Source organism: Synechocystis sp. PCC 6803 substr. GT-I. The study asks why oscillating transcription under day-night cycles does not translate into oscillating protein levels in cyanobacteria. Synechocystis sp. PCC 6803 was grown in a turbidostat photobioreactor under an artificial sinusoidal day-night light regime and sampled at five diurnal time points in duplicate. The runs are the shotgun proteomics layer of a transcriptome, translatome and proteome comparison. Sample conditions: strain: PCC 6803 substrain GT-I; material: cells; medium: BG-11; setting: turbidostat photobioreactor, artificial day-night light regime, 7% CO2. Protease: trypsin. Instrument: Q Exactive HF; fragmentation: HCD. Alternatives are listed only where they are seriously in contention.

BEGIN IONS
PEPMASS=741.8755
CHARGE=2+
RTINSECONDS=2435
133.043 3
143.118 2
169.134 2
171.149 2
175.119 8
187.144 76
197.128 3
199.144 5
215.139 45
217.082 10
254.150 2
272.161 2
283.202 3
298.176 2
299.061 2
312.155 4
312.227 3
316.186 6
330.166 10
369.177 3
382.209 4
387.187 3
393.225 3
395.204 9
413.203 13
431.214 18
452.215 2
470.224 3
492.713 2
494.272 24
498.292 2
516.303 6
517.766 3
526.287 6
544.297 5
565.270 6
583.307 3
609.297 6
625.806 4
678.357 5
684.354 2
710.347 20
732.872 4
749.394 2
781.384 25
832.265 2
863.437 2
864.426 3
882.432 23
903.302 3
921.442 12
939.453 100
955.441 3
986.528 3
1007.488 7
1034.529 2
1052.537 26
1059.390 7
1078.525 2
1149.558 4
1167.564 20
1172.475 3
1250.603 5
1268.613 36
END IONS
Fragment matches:
* 175.12 = y1
* 395.20 = y3
* 494.27 = y4
* 609.30 = y5
* 710.35 = y6
* 781.38 = y7
* 882.43 = y8
* 939.45 = y9
* 1052.54 = y10
* 1167.56 = y11
* 1268.61 = y12
* 215.14 = b2
* 316.19 = b3
* 431.21 = b4
* 544.30 = b5
* 864.43 = y8-H2O
* 921.44 = y9-H2O
* 1034.53 = y10-H2O
* 517.77 = y10-H2O^2
* 1149.56 = y11-H2O
* 1250.60 = y12-H2O
* 625.81 = y12-H2O^2
* 197.13 = b2-H2O
* 298.18 = b3-H2O
* 413.20 = b4-H2O
* 526.29 = b5-H2O
* 583.31 = b6-H2O
* 684.35 = b7-H2O
* 187.14 = a2
* 516.30 = a5
* 732.87 = prec-H2O^2
* 217.08 = internal TD
* 254.15 = internal LGT-H2O
* 272.16 = internal LGT
* 312.16 = internal LTD-H2O
* 330.17 = internal LTD
* 387.19 = internal TDLG
Top hit: TLTDLGTATDVGYR
Estimated confidence: 0.99
PTMs: none | Molecular formula: C63H103N17O24 | Calculated mass: 1481.7362 Da | From protein: CyanoP (psbP, P73952) | Organism: Synechocystis sp.